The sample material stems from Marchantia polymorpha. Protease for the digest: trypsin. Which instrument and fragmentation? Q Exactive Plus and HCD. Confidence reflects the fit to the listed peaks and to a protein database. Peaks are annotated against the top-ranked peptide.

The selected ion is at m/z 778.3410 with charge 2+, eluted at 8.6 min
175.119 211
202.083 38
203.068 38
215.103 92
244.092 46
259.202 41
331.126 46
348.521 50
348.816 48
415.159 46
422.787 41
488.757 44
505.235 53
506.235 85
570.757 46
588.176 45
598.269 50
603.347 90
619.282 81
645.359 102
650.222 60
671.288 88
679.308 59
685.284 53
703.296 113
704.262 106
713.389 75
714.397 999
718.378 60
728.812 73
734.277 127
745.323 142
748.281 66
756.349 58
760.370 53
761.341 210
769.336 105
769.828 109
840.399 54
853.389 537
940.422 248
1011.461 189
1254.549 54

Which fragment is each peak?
{"y1+": 175.119, "SN internal": 202.083, "DS internal": 203.068, "b2+": 215.103, "NE internal": 244.092, "SNE internal": 331.126, "y4+": 505.235, "y9++": 506.235, "y10++": 570.757, "y5+": 619.282, "y12++": 671.288, "b7-H2O+": 685.284, "b7+": 703.296, "y13++": 728.812, "y6+": 756.349, "p-H2O++": 769.336, "p-NH3++": 769.828, "y7+": 853.389, "y8+": 940.422, "y9+": 1011.461, "y11+": 1254.549}

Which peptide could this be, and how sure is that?
VDSNEASPHNSNER
Match confidence: confident, 99%

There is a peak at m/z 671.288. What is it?
The signal at m/z 671.288 is annotated y12++: the last 12 residues (SNEASPHNSNER), charge 2+.

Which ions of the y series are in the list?
y1, y4, y5, y6, y7, y8, y9, y10, y11, y12 and y13.

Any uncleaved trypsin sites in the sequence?
No site was missed.